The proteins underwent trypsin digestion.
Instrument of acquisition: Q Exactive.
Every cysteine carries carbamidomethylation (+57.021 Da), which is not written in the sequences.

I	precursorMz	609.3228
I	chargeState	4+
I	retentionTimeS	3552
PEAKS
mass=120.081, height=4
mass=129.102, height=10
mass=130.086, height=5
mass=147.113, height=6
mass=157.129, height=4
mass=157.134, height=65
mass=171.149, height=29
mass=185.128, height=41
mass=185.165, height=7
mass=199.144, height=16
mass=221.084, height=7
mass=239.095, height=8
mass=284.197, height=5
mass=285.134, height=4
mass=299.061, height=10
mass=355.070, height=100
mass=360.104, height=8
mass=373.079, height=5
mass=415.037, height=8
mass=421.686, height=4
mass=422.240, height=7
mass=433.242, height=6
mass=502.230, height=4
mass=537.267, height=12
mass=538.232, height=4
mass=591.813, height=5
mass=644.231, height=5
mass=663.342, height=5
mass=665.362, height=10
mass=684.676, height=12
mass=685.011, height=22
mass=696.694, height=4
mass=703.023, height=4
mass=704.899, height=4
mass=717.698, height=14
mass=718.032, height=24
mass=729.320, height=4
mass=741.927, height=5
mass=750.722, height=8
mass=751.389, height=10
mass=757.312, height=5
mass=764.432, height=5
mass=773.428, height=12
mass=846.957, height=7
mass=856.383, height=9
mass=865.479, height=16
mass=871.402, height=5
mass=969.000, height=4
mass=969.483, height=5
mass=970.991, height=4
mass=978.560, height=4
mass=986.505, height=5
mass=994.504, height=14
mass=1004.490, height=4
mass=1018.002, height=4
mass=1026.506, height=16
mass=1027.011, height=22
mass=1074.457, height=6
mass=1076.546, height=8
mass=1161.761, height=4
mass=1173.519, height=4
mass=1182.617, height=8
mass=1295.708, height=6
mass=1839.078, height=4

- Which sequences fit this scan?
  ALVVDDEFHLIGM[+15.9949]ITVKDFQK, probability 99%

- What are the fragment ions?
    120.081 immonium F
  129.102 y1-H2O
  130.086 y1-NH3
  147.113 y1
  157.134 a2
  171.149 int. VV-CO
  185.128 b2
  199.144 int. VV
  284.197 b3
  285.134 int. FH
  360.104 int. DDE
  422.240 y3
  433.242 y7(2+)
  537.267 y4
  591.813 y10(2+)
  665.362 y5
  684.676 y17(3+)
  685.011 y17(3+) 13C
  704.899 y12(2+)
  717.698 y18(3+)
  718.032 y18(3+) 13C
  750.722 y19(3+)
  764.432 y6
  773.428 y13(2+)
  846.957 y14(2+)
  865.479 y7
  969.000 y16(2+)
  978.560 y8
  1018.002 y17-NH3(2+)
  1182.617 y10
  1295.708 y11

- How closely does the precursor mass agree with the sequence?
  Using the theoretical m/z of 609.3226, one obtains an error of +0.3 ppm.

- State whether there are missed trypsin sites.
  1: after K17.

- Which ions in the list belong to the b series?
  b2 and b3.